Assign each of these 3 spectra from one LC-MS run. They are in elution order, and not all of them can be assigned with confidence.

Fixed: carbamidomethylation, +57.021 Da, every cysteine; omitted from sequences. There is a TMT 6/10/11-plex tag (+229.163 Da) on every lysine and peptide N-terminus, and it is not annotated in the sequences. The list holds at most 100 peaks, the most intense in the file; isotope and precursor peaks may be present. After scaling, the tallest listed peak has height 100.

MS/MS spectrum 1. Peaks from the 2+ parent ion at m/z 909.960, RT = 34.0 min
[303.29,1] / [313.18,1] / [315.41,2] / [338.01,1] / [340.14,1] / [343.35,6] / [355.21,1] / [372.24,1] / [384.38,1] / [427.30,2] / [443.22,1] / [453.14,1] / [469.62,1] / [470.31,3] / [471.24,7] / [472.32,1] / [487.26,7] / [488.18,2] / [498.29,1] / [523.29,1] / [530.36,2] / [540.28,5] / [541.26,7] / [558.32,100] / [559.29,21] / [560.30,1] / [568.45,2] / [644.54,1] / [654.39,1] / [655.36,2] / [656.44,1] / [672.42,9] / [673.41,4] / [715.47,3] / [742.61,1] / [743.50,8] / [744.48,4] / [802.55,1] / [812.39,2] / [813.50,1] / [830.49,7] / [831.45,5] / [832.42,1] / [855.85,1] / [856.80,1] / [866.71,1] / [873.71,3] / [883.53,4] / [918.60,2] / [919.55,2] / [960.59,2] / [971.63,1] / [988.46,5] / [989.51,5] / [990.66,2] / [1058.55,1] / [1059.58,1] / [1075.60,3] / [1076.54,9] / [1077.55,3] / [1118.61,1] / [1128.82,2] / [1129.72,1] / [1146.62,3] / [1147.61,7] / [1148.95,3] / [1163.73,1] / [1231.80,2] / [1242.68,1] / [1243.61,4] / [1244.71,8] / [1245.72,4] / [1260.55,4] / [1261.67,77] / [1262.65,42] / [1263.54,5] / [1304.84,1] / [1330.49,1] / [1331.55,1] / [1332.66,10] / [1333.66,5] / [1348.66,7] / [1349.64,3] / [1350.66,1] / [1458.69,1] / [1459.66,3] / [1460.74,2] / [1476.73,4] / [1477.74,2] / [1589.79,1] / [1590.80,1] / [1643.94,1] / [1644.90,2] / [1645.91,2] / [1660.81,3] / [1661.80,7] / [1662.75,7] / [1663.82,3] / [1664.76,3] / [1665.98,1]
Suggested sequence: LQSNASASSADAPSQR
Match confidence: confident, 99%
Runners-up: none
Marked peaks:
y4: 487.26
y5: 558.32
y6: 673.41
y10: 989.51
y11: 1076.54
y12: 1147.61
y14: 1348.66
y15: 1476.73
b1: 343.35
b2: 471.24
b4: 672.42
b5: 743.50
b6: 830.49
b8: 988.46
b9: 1075.60
b10: 1146.62
b12: 1332.66
b15: 1644.90
y4-NH3: 470.31
y15-NH3: 1459.66
b7-H2O: 883.53
b11-NH3: 1244.71
a1: 315.41
a5: 715.47
y13 or b11: 1261.67
b2 13C: 472.32
y4 13C: 488.18
y5 13C: 559.29
y10 13C: 990.66
y11 13C: 1077.55
b11-NH3 13C: 1245.72
b12 13C: 1333.66
y14 13C: 1349.64
y15-NH3 13C: 1460.74
y15 13C: 1477.74
b15 13C: 1645.91

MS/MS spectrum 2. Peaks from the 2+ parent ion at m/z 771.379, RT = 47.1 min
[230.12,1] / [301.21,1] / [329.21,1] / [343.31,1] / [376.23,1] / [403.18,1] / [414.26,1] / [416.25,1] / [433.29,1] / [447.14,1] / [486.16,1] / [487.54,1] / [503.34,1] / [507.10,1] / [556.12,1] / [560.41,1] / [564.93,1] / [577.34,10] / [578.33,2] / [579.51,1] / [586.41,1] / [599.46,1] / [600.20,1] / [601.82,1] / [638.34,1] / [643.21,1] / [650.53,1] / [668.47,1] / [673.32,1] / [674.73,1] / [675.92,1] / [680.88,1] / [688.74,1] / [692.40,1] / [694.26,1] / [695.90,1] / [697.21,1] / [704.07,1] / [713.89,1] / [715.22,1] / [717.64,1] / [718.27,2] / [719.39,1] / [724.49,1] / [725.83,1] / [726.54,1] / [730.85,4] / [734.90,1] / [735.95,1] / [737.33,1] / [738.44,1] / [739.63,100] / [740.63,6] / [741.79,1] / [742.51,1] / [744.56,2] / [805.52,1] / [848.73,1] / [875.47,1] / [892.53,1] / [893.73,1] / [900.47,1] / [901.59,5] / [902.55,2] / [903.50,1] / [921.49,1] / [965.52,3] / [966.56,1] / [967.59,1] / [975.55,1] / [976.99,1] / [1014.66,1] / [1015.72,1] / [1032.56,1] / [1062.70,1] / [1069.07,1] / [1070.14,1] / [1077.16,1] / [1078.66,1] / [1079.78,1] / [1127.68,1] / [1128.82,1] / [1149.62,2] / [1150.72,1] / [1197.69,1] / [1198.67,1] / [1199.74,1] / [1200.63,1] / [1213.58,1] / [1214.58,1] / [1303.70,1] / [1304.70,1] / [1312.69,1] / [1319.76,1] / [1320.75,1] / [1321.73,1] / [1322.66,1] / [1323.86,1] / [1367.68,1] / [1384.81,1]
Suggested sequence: VSSM[+15.9949]SLDLCER
Match confidence: possible, 60%
Runners-up: none
Marked peaks:
y4: 577.34
b7: 965.52
y4 13C: 578.33
b7 13C: 966.56

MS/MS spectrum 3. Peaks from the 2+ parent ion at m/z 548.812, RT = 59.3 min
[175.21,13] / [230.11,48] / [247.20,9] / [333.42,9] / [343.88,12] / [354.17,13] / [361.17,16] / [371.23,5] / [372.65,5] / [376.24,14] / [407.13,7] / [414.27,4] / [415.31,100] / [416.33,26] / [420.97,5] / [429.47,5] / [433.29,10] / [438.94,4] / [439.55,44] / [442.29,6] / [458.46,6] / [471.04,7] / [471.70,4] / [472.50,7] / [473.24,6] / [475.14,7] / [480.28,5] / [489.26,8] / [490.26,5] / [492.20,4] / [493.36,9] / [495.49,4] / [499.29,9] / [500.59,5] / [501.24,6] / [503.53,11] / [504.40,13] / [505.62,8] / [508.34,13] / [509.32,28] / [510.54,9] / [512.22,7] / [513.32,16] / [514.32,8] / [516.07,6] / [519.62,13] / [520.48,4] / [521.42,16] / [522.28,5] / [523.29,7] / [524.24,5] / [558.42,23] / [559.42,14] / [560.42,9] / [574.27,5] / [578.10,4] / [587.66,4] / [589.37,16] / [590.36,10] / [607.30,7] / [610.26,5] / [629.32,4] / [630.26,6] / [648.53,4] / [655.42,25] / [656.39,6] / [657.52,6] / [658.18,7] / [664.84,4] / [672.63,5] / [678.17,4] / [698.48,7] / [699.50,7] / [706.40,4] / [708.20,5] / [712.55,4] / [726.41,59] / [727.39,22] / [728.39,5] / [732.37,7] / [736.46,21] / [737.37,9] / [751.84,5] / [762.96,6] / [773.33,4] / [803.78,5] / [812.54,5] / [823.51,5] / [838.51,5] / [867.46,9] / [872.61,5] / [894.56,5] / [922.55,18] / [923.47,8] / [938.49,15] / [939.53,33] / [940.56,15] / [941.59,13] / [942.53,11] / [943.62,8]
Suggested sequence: MFFAPVR
Match confidence: confident, 99%
Runners-up: none
Marked peaks:
y1: 175.21
y3: 371.23
y4: 442.29
y5: 589.37
y6: 736.46
b1: 361.17
b2: 508.34
b3: 655.42
b4: 726.41
b5: 823.51
b6: 922.55
a2: 480.28
a4: 698.48
a6: 894.56
b3 13C: 656.39
b4 13C: 727.39
y6 13C: 737.37
b6 13C: 923.47

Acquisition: Sample species: Pelagomonas calceolata. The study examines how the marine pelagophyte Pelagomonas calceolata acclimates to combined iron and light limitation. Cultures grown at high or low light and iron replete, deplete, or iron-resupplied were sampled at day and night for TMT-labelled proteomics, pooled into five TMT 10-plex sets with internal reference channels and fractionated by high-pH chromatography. Cell pellets lysed, proteins reduced, alkylated, trypsin digested, C18 desalted, TMT10plex labelled with pooled reference channels, five sets fractionated by high-pH C18 and analysed on an LTQ Orbitrap Velos. Experimental condition: strain: CCMP1756; material: cells; medium: Aquil synthetic seawater; mixed conditions: iron replete, deplete and resupply at high and low light, day and night, plus pooled reference; fraction: 4. Protease for the digest: trypsin. Acquisition details: instrument LTQ Orbitrap Velos, fragmentation CID. Fragment tolerance: 0.5 m/z.